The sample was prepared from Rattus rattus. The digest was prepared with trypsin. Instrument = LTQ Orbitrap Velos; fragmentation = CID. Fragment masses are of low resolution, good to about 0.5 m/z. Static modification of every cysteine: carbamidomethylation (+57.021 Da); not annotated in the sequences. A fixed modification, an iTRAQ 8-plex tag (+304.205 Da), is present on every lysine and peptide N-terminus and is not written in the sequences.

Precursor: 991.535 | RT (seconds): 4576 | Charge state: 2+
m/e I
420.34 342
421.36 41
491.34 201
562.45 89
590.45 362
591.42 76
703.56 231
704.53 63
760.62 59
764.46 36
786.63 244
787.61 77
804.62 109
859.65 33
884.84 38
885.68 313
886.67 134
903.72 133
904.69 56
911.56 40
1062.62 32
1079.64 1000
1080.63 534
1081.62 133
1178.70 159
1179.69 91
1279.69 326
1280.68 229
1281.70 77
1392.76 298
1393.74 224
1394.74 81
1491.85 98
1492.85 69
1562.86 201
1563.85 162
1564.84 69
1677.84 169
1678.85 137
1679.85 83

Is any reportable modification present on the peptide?
None to report.

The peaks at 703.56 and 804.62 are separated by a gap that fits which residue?
Peak-to-peak difference 101.06; matches threonine (T), residue mass 101.05.

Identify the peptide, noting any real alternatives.
DAVITVPAFFNQAER, secure, 99%

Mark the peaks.
b1 (420.34), b1 M+1 (421.36), b2 (491.34), a3 (562.45), b3 (590.45), b3 M+1 (591.42), b4 (703.56), b4 M+1 (704.53), y6 (764.46), b5-H2O (786.63), b5-H2O M+1 (787.61), b5 (804.62), b6-H2O (885.68), b6-H2O M+1 (886.67), b6 (903.72), b6 M+1 (904.69), y7 (911.56), y9-NH3 (1062.62), y9 (1079.64), y9 M+1 (1080.63), y10 (1178.70), y10 M+1 (1179.69), y11 (1279.69), y11 M+1 (1280.68), y12 (1392.76), y12 M+1 (1393.74), y13 (1491.85), y13 M+1 (1492.85), y14 (1562.86), y14 M+1 (1563.85)

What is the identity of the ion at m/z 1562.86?
The annotation at m/z 1562.86 is y14, which stands for the last 14 residues (AVITVPAFFNQAER), charge 1+.

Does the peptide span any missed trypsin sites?
Zero.

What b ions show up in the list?
b1, b2, b3, b4, b5 and b6.

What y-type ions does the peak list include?
y6, y7, y9, y10, y11, y12, y13 and y14.